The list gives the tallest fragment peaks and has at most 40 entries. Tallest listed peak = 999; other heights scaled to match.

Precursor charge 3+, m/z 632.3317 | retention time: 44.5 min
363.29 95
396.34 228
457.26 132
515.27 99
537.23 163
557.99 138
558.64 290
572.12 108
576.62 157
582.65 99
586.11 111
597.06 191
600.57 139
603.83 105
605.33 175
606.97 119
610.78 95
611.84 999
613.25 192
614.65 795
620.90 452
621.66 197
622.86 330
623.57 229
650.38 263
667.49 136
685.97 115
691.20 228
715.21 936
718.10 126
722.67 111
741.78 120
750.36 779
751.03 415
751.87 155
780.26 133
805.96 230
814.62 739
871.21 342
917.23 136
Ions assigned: 363.29 = y3 +TSR, 558.64 = y10 2+, 614.65 = y11 2+ +L, 715.21 = y13 2+ +EA, 750.36 = y14 2+ +A, 814.62 = y15 2+ +Q, 871.21 = y16 2+ +L, 396.34 = b4, 667.49 = b7 +AEA, 780.26 = b8 +L, 605.33 = b12 2+, 650.38 = y12 2+ or b7-NH3
Call: GPLQAEALSVNESHVTSR, 99%
Modifications: none | Chemical formula: C79H131N25O29 | Precursor error: +9.9 ppm | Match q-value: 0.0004 | Observed mass: 1893.973 Da

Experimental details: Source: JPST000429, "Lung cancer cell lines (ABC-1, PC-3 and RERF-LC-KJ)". Species: Homo sapiens. The digest was prepared with trypsin. The fragmentation method was CID, and the measurements were made on LTQ Orbitrap. MS2 resolution: low (0.5 m/z tolerance).